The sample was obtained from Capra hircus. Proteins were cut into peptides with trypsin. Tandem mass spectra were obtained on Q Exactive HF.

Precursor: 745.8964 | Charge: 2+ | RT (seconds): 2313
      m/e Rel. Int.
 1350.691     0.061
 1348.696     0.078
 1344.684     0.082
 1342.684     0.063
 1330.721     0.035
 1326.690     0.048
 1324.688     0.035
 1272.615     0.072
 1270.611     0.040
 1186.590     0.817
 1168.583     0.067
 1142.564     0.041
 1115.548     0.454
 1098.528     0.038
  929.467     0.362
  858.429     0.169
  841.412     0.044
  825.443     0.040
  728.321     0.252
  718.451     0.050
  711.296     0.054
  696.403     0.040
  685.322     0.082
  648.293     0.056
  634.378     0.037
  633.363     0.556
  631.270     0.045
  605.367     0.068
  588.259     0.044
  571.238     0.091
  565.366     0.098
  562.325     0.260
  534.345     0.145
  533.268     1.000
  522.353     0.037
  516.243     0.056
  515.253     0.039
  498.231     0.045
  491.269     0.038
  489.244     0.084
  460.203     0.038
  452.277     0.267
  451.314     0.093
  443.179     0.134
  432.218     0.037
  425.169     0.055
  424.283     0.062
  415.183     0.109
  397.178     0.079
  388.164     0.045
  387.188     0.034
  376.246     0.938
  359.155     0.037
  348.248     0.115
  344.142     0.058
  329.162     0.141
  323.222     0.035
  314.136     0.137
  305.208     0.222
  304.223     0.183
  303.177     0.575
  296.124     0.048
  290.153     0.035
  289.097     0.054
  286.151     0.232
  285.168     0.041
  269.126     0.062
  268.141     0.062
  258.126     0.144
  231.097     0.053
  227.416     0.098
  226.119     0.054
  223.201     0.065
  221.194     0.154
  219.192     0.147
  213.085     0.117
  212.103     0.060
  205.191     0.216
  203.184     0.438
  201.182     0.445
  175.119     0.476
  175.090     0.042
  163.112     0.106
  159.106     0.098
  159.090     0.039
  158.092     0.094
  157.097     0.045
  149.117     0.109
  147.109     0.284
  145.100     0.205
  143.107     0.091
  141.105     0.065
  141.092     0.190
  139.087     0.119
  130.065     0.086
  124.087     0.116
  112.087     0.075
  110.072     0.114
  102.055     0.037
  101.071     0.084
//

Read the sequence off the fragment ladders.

The precursor sits at m/z 745.8964 with charge 2+, so the neutral mass is 1489.778 Da.

Series: y; read from: C-terminus; start: water plus a proton (19.018):
y1 175.119: +156.101 = R
y2 303.177: +128.058 = Q
y3 432.218: +129.041 = E
y4 533.268: +101.050 = T
y5 648.293: +115.025 = D
y7 858.429: +210.136 = a gap that fits L/I + P (order open)
y8 929.467: +71.038 = A
y9 1115.548: +186.081 = W
Whole peptide (MH+) minus the last y ion: 375.24 = A with the terminal +304.21

The b ions, taken from the N-terminus, build up from a proton (1.007):
b1 376.246: +375.239 = A with the terminal +304.21
b2 562.325: +186.079 = W
b3 633.363: +71.038 = A

These singly charged ions give only part of the sequence: [+304.2054]-AWA{210.136}DTEQR.

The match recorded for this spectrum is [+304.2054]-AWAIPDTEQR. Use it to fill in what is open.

The gap of 210.136 is IP, calculated 210.137.
The peptide's calculated mass is 1489.783 Da.

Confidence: 0.99
Marked peaks: 175.119 y1, 303.177 y2, 432.218 y3, 533.268 y4, 648.293 y5, 858.429 y7, 929.467 y8, 1115.548 y9, 376.246 b1, 562.325 b2, 633.363 b3, 158.092 y1-NH3, 285.168 y2-H2O, 286.151 y2-NH3, 515.253 y4-H2O, 516.243 y4-NH3, 631.270 y5-NH3, 728.321 y6-NH3, 841.412 y7-NH3, 1098.528 y9-NH3, 605.367 a3, 213.085 int. PD, 231.097 int. TE, 296.124 int. PDT-H2O, 314.136 int. PDT, 359.155 int. TEQ, 443.179 int. PDTE, 571.238 int. PDTEQ, 101.071 Q immonium, 102.055 E immonium, 112.087 R-NH3 immonium, 159.090 W immonium